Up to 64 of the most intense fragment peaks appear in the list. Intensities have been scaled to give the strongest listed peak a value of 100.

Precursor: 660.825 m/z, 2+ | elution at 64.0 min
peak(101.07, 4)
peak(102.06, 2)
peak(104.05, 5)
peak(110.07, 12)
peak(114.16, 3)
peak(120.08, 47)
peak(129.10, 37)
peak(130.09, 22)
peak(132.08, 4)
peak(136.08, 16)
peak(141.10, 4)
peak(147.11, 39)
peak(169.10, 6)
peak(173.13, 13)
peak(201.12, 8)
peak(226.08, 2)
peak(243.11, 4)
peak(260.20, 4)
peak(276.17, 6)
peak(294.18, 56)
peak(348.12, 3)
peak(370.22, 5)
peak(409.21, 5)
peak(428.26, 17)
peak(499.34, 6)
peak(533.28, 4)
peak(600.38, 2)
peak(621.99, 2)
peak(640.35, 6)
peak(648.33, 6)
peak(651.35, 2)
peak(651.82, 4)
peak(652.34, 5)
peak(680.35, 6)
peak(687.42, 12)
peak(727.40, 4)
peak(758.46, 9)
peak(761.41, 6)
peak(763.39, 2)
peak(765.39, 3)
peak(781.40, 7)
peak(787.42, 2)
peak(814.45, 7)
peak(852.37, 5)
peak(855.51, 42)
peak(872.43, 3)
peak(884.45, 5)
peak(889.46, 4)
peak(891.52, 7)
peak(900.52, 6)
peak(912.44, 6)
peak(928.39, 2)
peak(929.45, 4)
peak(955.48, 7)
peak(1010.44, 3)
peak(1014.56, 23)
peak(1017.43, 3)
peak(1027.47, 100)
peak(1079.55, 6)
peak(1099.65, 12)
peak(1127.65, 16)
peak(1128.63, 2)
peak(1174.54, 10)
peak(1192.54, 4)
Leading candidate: VNRYFTMDFK
Probability correct: 99%
Share of listed intensity explained: 56% | Bond coverage: 7 of 9 | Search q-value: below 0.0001 | Stretches of unproven order: V1-R3
Assigned peaks: 104.05 immonium M | 120.08 immonium F | 129.10 y1-H2O+ | 130.09 y1-NH3+ | 136.08 immonium Y | 147.11 y1+ | 276.17 y2-H2O+ | 294.18 y2+ | 348.12 int(TMD) | 370.22 b3+ | 409.21 y3+ | 533.28 b4+ | 651.82 p-H2O++ | 680.35 b5+ | 763.39 b6-H2O+ | 781.40 b6+ | 884.45 a7+ | 912.44 b7+ | 1010.44 b8-NH3+ | 1027.47 b8+ | 1174.54 b9+
Likely interfering peptide: TVSERITLNLPASTPVRK, charge 3, m/z 661.38; its peaks: 201.12 b2+ | 499.34 y4+ | 600.38 y5+ | 687.42 y6+ | 855.51 y8+ | 900.52 b8+ | 1014.56 b9+ | 1127.65 b10+

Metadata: Derived from Mus musculus. Proteins were digested with trypsin. The peptide ions were fragmented by HCD; the mass spectrometer was Q Exactive HF.